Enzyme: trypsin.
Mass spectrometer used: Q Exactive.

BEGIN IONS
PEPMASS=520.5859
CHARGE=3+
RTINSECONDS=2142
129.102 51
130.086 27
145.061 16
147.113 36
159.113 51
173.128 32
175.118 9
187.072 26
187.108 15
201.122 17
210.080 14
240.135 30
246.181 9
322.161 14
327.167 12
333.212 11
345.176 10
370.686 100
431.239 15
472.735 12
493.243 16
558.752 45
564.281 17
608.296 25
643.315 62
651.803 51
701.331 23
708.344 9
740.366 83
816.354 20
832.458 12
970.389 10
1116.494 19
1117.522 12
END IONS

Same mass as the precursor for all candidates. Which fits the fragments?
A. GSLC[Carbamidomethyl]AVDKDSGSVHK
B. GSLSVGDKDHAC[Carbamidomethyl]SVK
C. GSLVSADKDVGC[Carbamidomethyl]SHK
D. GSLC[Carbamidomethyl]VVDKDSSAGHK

Option B.

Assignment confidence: near certain
Annotation: 129.102 y1-H2O, 130.086 y1-NH3, 145.061 b2, 147.113 y1, 159.113 int SV-CO, 173.128 int SL-CO, 187.108 int SV, 201.122 int SL, 240.135 b3-H2O, 246.181 y2, 327.167 b4-H2O, 333.212 y3, 345.176 b4, 472.735 y8^2, 493.243 y4, 558.752 y10^2, 564.281 y5, 608.296 y11^2, 651.803 y12^2, 701.331 y6, 708.344 y13^2, 816.354 y7, 1116.494 y10